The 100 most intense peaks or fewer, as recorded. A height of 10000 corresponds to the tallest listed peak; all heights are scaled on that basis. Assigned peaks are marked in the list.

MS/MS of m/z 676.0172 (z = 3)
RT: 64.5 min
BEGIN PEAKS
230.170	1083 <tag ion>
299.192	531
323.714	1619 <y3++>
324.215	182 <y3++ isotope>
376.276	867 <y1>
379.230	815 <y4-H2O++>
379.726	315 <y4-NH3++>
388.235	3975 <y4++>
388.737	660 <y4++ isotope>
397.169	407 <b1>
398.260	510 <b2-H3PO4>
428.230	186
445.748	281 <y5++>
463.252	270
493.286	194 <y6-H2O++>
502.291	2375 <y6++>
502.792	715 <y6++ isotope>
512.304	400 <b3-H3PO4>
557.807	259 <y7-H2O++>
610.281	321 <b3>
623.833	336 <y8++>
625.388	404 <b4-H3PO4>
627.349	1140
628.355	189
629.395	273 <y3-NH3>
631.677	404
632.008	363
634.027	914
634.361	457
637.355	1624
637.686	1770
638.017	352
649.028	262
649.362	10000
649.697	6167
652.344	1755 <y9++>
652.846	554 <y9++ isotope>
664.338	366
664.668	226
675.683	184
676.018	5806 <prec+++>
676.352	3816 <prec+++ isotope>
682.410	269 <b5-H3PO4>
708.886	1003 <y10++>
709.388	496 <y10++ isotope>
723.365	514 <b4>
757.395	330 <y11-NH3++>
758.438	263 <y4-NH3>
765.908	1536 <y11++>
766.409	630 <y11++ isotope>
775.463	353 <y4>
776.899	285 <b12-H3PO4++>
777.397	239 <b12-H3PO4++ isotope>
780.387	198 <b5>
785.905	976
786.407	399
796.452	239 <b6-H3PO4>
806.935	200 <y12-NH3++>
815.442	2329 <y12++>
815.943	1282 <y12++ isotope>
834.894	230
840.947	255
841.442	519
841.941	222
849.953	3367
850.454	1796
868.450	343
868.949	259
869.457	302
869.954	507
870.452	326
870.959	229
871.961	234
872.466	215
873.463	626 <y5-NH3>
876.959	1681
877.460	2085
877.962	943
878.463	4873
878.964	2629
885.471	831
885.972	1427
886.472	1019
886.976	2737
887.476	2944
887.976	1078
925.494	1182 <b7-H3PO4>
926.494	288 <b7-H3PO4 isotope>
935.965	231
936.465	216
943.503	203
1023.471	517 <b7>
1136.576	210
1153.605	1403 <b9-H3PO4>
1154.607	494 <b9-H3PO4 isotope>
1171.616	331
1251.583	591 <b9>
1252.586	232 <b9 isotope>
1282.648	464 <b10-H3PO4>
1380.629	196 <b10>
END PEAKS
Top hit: [+229.1629]-S[+79.9663]VNIGNEIDENRK[+229.1629], probability 99%
Monoisotopic mass: 2025.0298 Da
Share of listed intensity explained: 43%
Bond coverage: 10 of 12
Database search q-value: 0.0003
Protein's organism: Plasmodium falciparum
Precursor neutral mass: 2025.030 Da
Residues the ladder does not order: N6-E7, N11-R12

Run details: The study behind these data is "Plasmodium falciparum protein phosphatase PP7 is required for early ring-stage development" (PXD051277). Origin (species): Plasmodium falciparum 3D7. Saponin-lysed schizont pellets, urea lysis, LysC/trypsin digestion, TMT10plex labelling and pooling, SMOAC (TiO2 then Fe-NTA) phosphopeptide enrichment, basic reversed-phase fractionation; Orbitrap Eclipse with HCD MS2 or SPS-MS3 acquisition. Sample conditions: strain: 3D7 DiCre PP7-HA:loxP; material: schizonts (saponin-lysed parasite pellet); medium: RPMI 1640 with Albumax II in human erythrocytes; extract: SMOAC phosphopeptide enrichment, basic reversed-phase fractionation; tmt channels: vehicle (DMSO) vs rapamycin-induced PP7 disruption, 5 each; fraction: fraction 4. Protein cleavage by trypsin. The mass spectrometer used was Orbitrap Eclipse, with CID as the fragmentation method.